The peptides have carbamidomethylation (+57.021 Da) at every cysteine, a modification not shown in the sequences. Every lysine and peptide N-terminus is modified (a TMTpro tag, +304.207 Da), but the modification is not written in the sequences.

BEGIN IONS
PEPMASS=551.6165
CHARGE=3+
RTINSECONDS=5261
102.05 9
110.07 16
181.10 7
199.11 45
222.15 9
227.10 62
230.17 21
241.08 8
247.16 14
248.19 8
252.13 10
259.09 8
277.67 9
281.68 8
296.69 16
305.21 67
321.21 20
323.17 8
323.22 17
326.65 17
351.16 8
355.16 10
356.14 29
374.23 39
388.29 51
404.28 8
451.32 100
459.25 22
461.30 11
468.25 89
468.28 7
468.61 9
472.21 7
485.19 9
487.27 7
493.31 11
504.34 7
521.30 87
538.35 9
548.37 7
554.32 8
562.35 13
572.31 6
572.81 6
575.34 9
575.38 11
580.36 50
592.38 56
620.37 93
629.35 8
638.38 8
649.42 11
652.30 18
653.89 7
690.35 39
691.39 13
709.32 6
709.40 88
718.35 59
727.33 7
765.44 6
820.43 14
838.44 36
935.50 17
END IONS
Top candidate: S[Phospho]FVPEEEK
Match probability: 0.99
Alternatives: none found
PTMs: phosphorylation on S1 | Chemical formula: C59[13C]14H116N11[15N]4O25P | Precursor error: -4.8 ppm | Intensity explained: 65% | Cleavages seen: 6 of 7 | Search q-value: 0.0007 | Precursor neutral mass: 1651.828 Da | Residues the ladder does not order: F2-V3
Peak annotations:
immonium E 102.05
int. PE-CO 199.11
int. PE 227.10
int. EE-H2O 241.08
int. EE 259.09
y2-H2O^2+ 281.68
whole tag 305.21
int. PEE 356.14
y1 451.32
y5-H2O^2+ 459.25
y5^2+ 468.25
b1 472.21
int. PEEE 485.19
b2-H3PO4 521.30
y2-H2O 562.35
y2 580.36
b3-H3PO4 620.37
a3 690.35
y3-H2O 691.39
y3 709.40
b3 718.35
y4-H2O 820.43
y4 838.44
y5 935.50

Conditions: The sample: fraction: 6. The enzyme used for digestion was trypsin. Fragmented using HCD.